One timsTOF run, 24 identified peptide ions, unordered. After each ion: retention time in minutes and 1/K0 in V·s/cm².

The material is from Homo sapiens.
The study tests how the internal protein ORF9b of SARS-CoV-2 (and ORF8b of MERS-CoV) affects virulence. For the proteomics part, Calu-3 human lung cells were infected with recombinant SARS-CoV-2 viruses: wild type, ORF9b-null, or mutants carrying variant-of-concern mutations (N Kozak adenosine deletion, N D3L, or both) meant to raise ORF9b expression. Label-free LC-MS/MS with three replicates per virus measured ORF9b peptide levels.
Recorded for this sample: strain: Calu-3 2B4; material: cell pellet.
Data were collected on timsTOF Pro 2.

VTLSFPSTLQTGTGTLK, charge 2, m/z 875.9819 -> 1/K0 1.114, RT 42.5 min
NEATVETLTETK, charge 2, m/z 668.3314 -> 1/K0 0.936, RT 23.5 min
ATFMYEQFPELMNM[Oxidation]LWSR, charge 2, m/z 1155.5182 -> 1/K0 1.264, RT 55.0 min
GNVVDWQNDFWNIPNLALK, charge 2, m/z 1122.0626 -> 1/K0 1.236, RT 53.9 min
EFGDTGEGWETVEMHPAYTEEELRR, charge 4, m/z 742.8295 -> 1/K0 0.971, RT 38.8 min
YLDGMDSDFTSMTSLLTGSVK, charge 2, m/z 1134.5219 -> 1/K0 1.257, RT 53.5 min
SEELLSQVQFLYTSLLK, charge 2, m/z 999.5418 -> 1/K0 1.205, RT 56.7 min
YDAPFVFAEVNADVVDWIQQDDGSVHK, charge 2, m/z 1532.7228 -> 1/K0 1.416, RT 54.7 min
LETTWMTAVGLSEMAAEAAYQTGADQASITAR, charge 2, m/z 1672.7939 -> 1/K0 1.516, RT 55.5 min
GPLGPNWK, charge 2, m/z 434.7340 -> 1/K0 0.772, RT 23.9 min
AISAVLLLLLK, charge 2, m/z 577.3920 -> 1/K0 0.938, RT 54.9 min
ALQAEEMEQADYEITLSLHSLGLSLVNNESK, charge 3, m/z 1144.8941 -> 1/K0 1.152, RT 54.9 min
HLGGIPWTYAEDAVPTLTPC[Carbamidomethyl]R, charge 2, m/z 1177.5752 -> 1/K0 1.284, RT 46.0 min
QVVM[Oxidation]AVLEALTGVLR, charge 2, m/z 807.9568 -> 1/K0 1.058, RT 57.0 min
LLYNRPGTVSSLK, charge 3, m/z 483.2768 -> 1/K0 0.809, RT 24.0 min
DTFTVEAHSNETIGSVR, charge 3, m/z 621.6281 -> 1/K0 0.893, RT 29.1 min
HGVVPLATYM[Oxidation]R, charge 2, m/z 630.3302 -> 1/K0 0.917, RT 22.9 min
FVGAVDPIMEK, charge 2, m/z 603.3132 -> 1/K0 0.922, RT 35.5 min
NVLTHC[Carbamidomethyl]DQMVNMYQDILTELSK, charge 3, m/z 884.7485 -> 1/K0 0.997, RT 52.1 min
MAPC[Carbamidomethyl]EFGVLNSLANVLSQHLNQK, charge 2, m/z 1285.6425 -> 1/K0 1.501, RT 53.3 min
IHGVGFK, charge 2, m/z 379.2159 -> 1/K0 0.727, RT 12.6 min
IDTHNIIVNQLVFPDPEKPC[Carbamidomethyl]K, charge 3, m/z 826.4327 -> 1/K0 1.012, RT 41.6 min
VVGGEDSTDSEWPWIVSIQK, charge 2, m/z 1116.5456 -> 1/K0 1.223, RT 49.0 min
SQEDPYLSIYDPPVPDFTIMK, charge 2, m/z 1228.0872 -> 1/K0 1.280, RT 52.2 min